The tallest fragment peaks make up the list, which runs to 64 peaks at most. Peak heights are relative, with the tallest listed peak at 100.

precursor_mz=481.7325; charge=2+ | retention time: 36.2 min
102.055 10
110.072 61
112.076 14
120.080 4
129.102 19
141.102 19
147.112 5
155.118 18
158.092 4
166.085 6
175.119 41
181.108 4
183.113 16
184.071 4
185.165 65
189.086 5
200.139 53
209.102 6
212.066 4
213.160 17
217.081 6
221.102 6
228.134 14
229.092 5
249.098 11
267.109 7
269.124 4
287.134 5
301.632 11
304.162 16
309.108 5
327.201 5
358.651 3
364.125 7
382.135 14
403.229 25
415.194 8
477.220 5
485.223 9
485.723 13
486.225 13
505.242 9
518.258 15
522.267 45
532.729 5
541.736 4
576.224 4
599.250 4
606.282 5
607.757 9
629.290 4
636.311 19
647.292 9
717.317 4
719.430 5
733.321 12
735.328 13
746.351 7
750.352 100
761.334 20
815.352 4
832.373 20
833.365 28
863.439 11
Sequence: (fo)-AKEEGSWK
Chance of being right: 20%
Also possible: AK(fo)EEGSWK (20%)
Too few site-determining ions to place the modification firmly.
Annotation (first sequence):
imm(E): 102.055
y1-H2O: 129.102
y1: 147.112
a2: 200.139
b2: 228.134
b4: 486.225
y5: 606.282
y6-H2O: 717.317
y6: 735.328
y7: 863.439

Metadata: This one is from Mus musculus. Conditions of this sample: genotype: wild type; material: kidney; extract: integral membrane fraction (carbonate-extracted); time: adult. The digesting enzyme was trypsin.